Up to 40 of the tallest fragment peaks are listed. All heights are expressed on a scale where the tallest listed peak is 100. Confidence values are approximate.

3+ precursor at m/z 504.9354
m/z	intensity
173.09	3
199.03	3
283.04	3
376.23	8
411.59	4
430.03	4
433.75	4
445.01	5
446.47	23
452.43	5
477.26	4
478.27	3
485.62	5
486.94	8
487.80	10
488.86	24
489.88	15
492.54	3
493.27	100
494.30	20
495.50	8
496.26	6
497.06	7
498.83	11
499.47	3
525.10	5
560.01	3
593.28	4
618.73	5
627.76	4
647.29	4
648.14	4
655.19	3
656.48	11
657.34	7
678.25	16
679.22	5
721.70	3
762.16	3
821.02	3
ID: TVKPVPEDSDIQGK [very strong]
Mods: none
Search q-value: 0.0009
Measured neutral mass: 1511.784 Da
What each peak is: 647.29 -> y6; 446.47 -> y8++; 376.23 -> b7++; 433.75 -> b8++; 477.26 -> b9++; 173.09 -> a2; 498.83 -> p-H2O+++

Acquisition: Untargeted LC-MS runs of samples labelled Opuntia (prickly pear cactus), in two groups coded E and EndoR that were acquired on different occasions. Digest: trypsin. Tandem mass spectra were obtained by CID. MS2 resolution: low (0.5 m/z tolerance).